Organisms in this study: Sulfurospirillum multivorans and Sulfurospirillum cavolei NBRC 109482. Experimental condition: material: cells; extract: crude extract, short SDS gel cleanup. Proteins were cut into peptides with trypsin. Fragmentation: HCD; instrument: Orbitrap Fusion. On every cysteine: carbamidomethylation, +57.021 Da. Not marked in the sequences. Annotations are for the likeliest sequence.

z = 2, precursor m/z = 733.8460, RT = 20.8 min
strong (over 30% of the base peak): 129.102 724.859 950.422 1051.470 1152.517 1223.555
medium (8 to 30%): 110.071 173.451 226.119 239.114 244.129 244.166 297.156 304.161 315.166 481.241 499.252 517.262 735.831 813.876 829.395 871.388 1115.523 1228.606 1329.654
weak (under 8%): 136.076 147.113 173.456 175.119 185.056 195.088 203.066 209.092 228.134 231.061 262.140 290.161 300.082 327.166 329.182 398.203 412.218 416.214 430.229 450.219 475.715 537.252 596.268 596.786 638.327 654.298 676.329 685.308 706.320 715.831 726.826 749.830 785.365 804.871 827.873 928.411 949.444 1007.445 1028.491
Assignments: y1 at 175.119 | y2 at 304.161 | y4 at 596.268 | y7 at 950.422 | y7 2+ at 475.715 | y8 at 1051.470 | y9 at 1152.517 | y10 at 1223.555 | y11 2+ at 676.329 | b2 at 244.129 | b3 at 315.166 | b4 at 416.214 | b5 at 517.262 | b2-H2O at 226.119 | b3-H2O at 297.156 | b4-H2O at 398.203 | b5-H2O at 499.252 | int(TPQ) at 327.166 | immonium Y at 136.076
Ranked matches:
#1 DKATTPQEYEER: 0.90
Mods: none
Elemental formula: C61H95N17O25
Matched intensity: 49%
Bonds covered: 8 of 11
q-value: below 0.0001
Source protein: ABC transporter membrane fusion protein, PltH-like (SMUL_1320, A0AA86AN96)
Protein positions: 134-145
Species: Sulfurospirillum multivorans